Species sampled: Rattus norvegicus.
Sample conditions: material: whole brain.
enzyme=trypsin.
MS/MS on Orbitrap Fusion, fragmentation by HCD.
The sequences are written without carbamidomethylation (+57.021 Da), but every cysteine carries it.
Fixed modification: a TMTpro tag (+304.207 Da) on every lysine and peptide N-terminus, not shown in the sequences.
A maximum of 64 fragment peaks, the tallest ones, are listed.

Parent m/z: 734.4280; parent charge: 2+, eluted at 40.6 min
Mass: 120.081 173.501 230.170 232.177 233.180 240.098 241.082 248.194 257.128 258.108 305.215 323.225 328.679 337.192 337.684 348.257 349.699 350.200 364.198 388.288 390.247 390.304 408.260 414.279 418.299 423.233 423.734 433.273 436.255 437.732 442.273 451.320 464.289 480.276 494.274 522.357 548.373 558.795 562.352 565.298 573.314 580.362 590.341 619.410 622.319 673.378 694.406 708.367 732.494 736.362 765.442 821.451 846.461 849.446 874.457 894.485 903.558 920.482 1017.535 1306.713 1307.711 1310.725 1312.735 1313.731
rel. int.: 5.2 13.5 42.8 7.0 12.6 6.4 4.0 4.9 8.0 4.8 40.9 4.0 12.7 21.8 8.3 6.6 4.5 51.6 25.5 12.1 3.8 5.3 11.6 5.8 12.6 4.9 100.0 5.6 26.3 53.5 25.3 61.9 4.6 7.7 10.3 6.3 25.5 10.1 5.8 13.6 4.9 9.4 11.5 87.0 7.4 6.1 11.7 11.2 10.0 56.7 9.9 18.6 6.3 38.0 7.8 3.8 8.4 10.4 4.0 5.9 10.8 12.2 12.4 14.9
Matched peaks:
- y1, 451.320
- y2, 522.357
- y3, 619.410
- y4, 732.494
- y6, 903.558
- b1, 436.255
- b2, 565.298
- b3, 622.319
- b4, 736.362
- b5, 849.446
- b7, 1017.535
- a1, 408.260
- a4, 708.367
- a5, 821.451
- tag ion, 305.215
Suggested sequence: MEGNLPAK
How sure: high
Formula: C52[13C]14H112N12[15N]4O18S
Mass error: +0.1 ppm
Cleavages seen: 7 of 7
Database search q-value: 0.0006
Protein: G protein-activated inward rectifier potassium channel 1 (Kcnj3, P63251)
Residues: 484-491
Organism: Rattus norvegicus
Neutral mass: 1466.841 Da